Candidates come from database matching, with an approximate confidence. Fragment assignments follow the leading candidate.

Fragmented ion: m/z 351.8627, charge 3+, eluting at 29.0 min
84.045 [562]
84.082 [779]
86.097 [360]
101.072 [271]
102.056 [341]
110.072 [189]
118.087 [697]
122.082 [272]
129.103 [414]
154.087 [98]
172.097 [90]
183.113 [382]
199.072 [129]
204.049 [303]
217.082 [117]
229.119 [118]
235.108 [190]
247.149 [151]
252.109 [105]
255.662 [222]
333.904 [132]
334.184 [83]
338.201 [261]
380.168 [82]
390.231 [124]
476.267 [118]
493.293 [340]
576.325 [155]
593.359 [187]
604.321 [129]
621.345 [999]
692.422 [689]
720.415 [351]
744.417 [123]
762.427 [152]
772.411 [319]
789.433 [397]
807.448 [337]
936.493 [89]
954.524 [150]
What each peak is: y1 = 118.087, b4 = 493.293, b4 2+ = 247.149, b5 = 621.345, b6 = 720.415, b7 = 807.448, b8 = 936.493, y2-H2O = 229.119, b4-NH3 = 476.267, b5-NH3 = 604.321, b7-H2O = 789.433, a6 = 692.422, int. NHQ = 380.168, E-H2O immonium = 84.045, K-NH3 immonium = 84.082, L/I immonium = 86.097, Q immonium = 101.072, E immonium = 102.056, H immonium = 110.072
Matches:
#1 KLNHQVSEV (prob. 0.99)
Modified residues: none; Chemical formula: C45H76N14O15; Theoretical neutral mass: 1052.5615 Da; Bond coverage: 5 of 8; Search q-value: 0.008; Stretches of unproven order: K1-H4

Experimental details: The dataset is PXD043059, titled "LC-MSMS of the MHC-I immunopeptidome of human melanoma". Source species: Homo sapiens. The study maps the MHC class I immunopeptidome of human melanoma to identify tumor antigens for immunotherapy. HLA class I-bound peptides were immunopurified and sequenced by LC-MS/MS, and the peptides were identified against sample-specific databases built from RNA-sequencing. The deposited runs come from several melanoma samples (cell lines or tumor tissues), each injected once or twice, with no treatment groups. Sample conditions: extract: MHC class I immunoprecipitated peptides. No protease was used to prepare these peptides. The measurements were made on orbitrap.